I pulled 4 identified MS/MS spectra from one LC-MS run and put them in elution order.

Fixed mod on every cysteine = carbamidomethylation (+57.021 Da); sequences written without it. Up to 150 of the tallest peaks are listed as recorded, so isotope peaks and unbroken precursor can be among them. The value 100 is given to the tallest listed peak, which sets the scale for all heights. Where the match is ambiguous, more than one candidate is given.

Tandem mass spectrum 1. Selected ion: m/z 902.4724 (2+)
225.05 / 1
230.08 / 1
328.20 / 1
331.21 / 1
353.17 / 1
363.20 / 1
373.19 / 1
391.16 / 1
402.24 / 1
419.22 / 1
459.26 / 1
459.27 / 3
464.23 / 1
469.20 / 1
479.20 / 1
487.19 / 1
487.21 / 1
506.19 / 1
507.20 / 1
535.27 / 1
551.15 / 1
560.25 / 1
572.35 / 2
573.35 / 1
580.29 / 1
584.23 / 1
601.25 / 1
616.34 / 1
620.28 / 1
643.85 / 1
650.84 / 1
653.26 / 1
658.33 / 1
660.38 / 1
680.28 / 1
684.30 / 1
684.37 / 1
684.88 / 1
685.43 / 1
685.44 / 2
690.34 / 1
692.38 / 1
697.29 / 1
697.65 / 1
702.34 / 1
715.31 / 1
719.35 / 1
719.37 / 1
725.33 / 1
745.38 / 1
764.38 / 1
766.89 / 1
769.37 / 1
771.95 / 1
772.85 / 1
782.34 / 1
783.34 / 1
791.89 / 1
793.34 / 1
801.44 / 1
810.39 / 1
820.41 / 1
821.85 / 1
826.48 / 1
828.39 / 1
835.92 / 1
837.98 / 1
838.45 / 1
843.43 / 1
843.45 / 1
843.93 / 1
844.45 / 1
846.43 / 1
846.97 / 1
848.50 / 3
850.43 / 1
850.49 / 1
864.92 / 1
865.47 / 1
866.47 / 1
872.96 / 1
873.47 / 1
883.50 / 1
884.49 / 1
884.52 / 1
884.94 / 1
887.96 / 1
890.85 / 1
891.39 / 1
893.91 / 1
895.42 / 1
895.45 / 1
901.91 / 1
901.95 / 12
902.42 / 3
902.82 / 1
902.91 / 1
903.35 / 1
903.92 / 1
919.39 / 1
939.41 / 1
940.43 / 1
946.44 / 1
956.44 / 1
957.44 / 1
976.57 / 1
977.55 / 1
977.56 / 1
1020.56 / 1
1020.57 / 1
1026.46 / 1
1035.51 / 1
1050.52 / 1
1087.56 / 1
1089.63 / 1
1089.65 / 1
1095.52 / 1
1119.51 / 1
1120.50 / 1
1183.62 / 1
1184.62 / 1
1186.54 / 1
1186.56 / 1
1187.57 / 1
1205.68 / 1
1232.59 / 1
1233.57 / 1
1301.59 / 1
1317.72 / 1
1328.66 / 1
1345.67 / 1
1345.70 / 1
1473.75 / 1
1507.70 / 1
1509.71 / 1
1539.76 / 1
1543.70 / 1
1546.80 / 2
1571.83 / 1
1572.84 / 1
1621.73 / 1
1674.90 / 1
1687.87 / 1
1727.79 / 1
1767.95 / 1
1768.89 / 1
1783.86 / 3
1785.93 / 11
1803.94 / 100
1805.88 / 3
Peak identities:
- y3, 331.21
- y5, 459.27
- b4-18, 469.20
- b4, 487.21
- y6, 572.35
- b5-17, 584.23
- b5, 601.25
- y7, 685.43
- b6-18, 697.29
- b6, 715.31
- b7-18, 810.39
- b7, 828.39
- y8, 848.50
- b8-17, 939.41
- b8, 956.44
- b8 M+1, 957.44
- y9, 976.57
- y9 M+1, 977.56
- y10, 1089.65
- b9, 1119.51
- b9 M+1, 1120.50
- b10, 1232.59
- y12, 1317.72
- b11-17, 1328.66
- b11, 1345.67
- b13, 1473.75
- y14, 1546.80
- y15, 1674.90
- prec, 1803.94
Potential peptides:
1. EKNDNNLQYLLGAGVR: highly likely
Theoretical neutral mass: 1802.9275 Da; Bond coverage: 11 of 15; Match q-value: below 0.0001; Protein: RHS repeat protein (D1632_08815, A0A3M7LCD3); Order not fixed by the main ion series: N3-D4, G12-A13, G14-R16

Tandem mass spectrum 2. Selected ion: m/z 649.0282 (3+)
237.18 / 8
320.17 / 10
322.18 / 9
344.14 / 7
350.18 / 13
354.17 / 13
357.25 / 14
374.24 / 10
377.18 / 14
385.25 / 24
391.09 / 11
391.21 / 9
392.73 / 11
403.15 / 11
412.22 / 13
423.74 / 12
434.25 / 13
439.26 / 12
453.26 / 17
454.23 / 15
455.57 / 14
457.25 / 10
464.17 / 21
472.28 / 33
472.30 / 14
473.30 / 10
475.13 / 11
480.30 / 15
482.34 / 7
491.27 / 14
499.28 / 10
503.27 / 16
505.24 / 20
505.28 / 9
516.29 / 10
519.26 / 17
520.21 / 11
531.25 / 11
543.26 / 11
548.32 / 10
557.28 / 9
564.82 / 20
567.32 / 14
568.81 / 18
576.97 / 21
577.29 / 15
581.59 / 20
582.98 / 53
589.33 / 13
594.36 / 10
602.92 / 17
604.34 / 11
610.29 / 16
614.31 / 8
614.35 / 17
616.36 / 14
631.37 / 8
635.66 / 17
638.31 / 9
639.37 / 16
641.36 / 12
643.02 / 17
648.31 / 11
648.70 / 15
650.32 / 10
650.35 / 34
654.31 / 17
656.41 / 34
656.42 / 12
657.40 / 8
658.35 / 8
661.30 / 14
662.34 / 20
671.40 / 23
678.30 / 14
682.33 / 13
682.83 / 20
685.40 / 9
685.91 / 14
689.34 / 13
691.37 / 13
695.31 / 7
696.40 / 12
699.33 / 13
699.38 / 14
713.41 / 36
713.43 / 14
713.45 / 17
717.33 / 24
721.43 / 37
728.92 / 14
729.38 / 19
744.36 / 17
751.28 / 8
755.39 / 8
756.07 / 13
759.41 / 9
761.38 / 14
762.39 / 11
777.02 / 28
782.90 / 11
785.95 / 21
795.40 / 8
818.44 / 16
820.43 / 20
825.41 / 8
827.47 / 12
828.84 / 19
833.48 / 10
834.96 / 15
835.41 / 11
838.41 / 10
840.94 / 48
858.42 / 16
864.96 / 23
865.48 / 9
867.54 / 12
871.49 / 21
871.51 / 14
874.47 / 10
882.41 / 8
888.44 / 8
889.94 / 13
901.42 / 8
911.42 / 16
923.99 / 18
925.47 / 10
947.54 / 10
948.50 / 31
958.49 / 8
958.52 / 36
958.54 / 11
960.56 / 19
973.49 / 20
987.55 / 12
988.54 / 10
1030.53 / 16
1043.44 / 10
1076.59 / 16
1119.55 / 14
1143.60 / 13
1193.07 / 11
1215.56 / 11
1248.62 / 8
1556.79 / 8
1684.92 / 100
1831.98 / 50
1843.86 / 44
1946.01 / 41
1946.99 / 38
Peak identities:
- y3, 374.24
- y7^2, 392.73
- y5, 616.36
- prec-18^3, 643.02
- y13^2, 685.40
- y6-17, 696.40
- y6, 713.41
- b7-17, 744.36
- b7, 761.38
- b7 M+1, 762.39
- y8, 871.49
- b8, 874.47
- y9, 958.52
- b9, 987.55
- b11-18, 1143.60
- b16, 1684.92
- y17, 1831.98
Potential peptides:
1. IFDEAGKLISSAPLEINK: highly likely
Theoretical neutral mass: 1944.0568 Da; Bond coverage: 11 of 17; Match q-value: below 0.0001; Protein: T9SS C-terminal target domain-containing protein (D1632_17680, A0A3M7L6A9); Order not fixed by the main ion series: F2-A5, G6-K7, L14-E15, N17-K18

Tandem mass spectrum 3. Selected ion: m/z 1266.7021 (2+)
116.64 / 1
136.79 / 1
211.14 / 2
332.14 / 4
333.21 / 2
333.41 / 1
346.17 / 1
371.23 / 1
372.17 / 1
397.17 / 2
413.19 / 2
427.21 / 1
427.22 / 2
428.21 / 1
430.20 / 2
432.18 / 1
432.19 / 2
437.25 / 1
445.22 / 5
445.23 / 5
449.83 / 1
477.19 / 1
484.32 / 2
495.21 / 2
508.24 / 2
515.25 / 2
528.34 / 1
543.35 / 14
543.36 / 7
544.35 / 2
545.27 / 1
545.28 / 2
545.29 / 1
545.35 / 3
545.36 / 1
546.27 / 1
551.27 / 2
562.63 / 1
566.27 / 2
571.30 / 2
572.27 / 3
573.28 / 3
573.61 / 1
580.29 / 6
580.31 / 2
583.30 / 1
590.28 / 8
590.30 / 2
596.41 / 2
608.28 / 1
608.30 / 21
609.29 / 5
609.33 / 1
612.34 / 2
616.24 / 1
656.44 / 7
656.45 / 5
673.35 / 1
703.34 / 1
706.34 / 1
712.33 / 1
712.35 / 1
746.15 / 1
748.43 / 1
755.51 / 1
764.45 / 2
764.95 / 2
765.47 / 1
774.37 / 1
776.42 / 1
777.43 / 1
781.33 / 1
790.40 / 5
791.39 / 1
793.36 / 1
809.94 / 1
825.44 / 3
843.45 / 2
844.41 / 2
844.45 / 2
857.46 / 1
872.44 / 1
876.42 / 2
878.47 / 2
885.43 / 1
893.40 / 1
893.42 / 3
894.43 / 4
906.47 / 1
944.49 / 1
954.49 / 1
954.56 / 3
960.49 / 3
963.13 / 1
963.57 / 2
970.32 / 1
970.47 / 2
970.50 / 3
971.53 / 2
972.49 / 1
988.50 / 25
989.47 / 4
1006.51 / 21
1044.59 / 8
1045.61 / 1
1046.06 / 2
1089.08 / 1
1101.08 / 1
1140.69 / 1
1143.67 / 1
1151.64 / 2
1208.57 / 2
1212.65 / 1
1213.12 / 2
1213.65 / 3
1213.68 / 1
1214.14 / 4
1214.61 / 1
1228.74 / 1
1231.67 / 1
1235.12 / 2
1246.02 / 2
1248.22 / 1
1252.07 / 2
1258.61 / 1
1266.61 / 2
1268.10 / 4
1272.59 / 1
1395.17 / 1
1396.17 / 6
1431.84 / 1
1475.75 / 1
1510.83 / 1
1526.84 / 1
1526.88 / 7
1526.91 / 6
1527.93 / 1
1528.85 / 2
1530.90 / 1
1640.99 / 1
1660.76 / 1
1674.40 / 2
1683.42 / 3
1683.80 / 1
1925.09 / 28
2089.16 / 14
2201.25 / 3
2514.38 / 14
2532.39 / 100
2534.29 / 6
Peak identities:
- b3, 332.14
- b4-18, 427.22
- b4, 445.23
- y5, 543.35
- b5-18, 590.28
- b5, 608.30
- y6, 656.44
- y7, 755.51
- b8, 893.42
- b9-18, 988.50
- b9, 1006.51
- y20^2, 1044.59
- y11, 1140.69
- y22^2, 1151.64
- b14-18, 1475.75
- y15, 1526.88
- y19, 1925.09
- y21, 2201.25
- prec, 2532.39
Potential peptides:
1. TETIYPTSIPTTSTGNLVLPLSVK: highly likely
Theoretical neutral mass: 2531.3734 Da; Bond coverage: 10 of 23; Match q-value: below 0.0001; Protein: RHS repeat protein (D1632_08340, A0A3M7LBP5); Order not fixed by the main ion series: T1-E2, P6-S8, P10-S13, T14-L17, P20-K24

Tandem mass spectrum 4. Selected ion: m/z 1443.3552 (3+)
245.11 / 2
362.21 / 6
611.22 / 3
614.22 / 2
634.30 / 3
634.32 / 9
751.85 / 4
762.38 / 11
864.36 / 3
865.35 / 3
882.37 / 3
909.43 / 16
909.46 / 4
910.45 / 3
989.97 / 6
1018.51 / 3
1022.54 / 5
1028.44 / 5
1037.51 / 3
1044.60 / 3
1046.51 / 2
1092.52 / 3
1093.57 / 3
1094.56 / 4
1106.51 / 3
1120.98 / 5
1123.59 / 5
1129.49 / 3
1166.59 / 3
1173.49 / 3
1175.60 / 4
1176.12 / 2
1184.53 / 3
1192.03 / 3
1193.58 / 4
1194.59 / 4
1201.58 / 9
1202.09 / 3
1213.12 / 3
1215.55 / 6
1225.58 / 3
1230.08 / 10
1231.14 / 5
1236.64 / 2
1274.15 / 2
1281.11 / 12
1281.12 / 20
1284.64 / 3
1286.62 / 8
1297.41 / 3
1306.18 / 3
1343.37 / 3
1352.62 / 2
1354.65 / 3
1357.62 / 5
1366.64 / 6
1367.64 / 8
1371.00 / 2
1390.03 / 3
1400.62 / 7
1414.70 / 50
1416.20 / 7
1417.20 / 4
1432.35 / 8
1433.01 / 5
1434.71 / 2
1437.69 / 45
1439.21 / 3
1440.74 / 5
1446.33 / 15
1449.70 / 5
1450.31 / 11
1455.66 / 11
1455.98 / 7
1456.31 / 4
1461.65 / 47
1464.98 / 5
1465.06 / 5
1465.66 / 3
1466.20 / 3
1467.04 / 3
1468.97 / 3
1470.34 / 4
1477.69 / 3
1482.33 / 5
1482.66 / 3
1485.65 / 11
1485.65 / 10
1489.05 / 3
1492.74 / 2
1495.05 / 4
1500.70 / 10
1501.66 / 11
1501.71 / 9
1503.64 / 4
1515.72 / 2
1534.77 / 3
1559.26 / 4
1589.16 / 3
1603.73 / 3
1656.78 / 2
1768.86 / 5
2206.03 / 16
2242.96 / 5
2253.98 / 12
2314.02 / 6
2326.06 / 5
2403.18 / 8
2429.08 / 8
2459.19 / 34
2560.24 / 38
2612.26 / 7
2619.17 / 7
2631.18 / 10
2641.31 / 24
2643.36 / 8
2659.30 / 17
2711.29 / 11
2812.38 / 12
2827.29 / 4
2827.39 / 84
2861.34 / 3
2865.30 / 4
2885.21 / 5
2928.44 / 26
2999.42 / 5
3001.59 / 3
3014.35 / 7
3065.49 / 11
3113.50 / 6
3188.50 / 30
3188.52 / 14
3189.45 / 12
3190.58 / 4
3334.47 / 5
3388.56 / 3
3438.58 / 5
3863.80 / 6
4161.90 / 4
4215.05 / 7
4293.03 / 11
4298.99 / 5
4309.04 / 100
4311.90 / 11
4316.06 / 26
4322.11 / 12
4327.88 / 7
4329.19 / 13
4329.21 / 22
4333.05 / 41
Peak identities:
- y3, 362.21
- b5, 611.22
- y6, 634.32
- y7, 762.38
- b8-18, 864.36
- b8-17, 865.35
- b8, 882.37
- y8, 909.46
- y8 M+1, 910.45
- y9, 1022.54
- y18-17^2, 1037.51
- y10, 1123.59
- y21^2, 1201.58
- y21^2 M+1, 1202.09
- b11, 1215.55
- y22^2, 1230.08
- y11, 1286.62
- b13, 1400.62
- prec-17^3, 1437.69
- b14, 1501.66
- b17, 1768.86
- y19, 2206.03
- y22, 2459.19
- y23, 2560.24
- b25, 2612.26
- y24-18, 2641.31
- y24, 2659.30
- b27, 2827.29
- y26, 2827.39
- y27, 2928.44
- y28, 2999.42
- y29, 3113.50
- b30-17, 3188.50
Potential peptides:
1. M(ox)DFSNASLGYLNATPAVTGPVDLNFTNTNYTIFQGTNNTK: highly likely
Theoretical neutral mass: 4327.0379 Da; Bond coverage: 20 of 39; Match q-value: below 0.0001; Order not fixed by the main ion series: M1-N5, A6-L8, G9-L11, P15-A16, P20-V21, D22-F25, T26-N27, T28-N29, G35-N37, N38-K40

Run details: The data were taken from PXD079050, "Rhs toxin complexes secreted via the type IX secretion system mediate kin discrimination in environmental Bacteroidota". The sample was obtained from Chryseobacterium nematophagum. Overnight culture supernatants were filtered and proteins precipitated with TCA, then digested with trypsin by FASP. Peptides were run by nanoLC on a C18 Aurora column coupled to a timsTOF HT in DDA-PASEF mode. Sample details: material: culture supernatant (secreted proteins); genotype: wild type; time: overnight culture; extract: TCA precipitation. Digest: trypsin. Data acquired on timsTOF HT.